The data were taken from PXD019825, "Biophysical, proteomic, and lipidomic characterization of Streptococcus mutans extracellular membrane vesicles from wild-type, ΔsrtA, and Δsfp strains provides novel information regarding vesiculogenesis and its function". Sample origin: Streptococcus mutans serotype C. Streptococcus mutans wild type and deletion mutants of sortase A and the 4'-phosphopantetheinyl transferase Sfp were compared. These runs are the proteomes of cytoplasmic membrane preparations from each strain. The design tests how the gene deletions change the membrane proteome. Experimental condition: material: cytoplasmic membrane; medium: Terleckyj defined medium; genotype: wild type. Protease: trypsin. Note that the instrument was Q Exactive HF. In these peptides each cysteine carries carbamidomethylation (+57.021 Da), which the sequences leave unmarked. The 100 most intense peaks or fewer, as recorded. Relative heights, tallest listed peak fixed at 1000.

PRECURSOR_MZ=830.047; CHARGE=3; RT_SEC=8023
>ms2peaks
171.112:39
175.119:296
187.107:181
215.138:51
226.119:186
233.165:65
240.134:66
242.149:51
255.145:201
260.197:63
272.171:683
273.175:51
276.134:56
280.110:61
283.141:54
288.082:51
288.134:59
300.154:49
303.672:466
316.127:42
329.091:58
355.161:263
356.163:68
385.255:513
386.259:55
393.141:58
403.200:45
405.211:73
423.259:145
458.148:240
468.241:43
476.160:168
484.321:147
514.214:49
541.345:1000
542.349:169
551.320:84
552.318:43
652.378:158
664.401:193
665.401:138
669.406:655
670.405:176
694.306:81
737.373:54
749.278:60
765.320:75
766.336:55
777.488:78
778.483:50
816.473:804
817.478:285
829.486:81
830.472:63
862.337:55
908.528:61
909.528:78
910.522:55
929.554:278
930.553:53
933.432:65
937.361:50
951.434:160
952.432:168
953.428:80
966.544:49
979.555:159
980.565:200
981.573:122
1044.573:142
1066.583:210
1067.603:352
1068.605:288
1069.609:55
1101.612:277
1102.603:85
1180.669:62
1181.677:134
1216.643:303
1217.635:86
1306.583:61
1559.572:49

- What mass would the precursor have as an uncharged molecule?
  Neutral mass: 2487.119 Da; formula: (m/z − 1.00728) × 3.

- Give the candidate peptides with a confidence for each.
  EWCFGSLDGGYDGDLFQGVLPR
Match confidence: 99%
Not ruled out: nothing close

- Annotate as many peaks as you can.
  175.119 y1 +R; 272.171 y2 +P; 385.255 y3 +L; 484.321 y4 +V; 541.345 y5 +G; 669.406 y6 +Q; 816.473 y7 +F; 929.554 y8 +L; 1044.573 y9 +D; 1101.612 y10 +G; 316.127 b2 +EW; 476.160 b3 +C; 1559.572 b14; 255.145 y2-NH3; 652.378 y6-NH3; 458.148 b3-H2O; 749.278 b6-H2O; 288.134 a2; 276.134 int(FQ); 288.082 int(DGD); 393.141 int(DGGY); 405.211 int(FGSL); 273.175 y2 M+1; 386.259 y3 M+1; 542.349 y5 M+1; 670.405 y6 M+1; 817.478 y7 M+1; 930.553 y8 M+1